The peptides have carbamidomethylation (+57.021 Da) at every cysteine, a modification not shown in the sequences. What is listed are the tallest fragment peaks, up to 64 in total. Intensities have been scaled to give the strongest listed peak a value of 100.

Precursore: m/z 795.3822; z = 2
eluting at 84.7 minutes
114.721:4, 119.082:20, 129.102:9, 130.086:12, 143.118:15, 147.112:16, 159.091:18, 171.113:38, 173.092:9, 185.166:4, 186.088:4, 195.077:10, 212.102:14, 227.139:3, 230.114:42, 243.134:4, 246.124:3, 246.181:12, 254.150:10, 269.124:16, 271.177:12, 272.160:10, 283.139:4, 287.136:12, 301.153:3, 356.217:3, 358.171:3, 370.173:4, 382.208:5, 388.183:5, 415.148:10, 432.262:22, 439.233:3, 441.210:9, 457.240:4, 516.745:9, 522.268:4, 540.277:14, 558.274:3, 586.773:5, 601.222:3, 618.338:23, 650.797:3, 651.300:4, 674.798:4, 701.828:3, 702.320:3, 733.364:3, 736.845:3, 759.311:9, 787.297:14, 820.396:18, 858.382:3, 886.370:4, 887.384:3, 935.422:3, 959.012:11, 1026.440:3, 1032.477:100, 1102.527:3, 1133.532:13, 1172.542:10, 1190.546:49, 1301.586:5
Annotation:
129.10  y1-H2O
130.09  y1-NH3
143.12  a2
147.11  y1
159.09  imm W
171.11  b2
173.09  internal AT
186.09  internal QG
212.10  internal TQ-H2O
230.11  internal TQ
246.18  y2
254.15  b3-H2O
269.12  internal TQG-H2O
272.16  b3
287.14  internal TQG
358.17  internal ATQG
382.21  b4-H2O
388.18  internal TQGT
415.15  internal PDSD
432.26  y3
439.23  b5-H2O
457.24  b5
516.75  y8++
540.28  b6-H2O
586.77  y10-H2O++
601.22  internal PDSDW
618.34  y4
650.80  y11-H2O++
651.30  y11-NH3++
733.36  y5
736.85  y13-H2O++
820.40  y6
935.42  y7
1032.48  y8
1133.53  y9
1172.54  y10-H2O
1190.55  y10
1301.59  y11-NH3
Peptide: VATQGTPDSDWWVK
Confidence: 99%
Alternatives: n/a
Calculated monoisotopic mass: 1588.7522 Da; Mass error: -1.5 ppm; Bonds covered: 12 of 13; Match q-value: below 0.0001; Organism: Nematostella vectensis; Neutral mass: 1588.750 Da

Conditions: Sample: Nematostella vectensis. The peptides result from digestion with trypsin. Mass spectrometer: Q Exactive. Fragmentation method: HCD.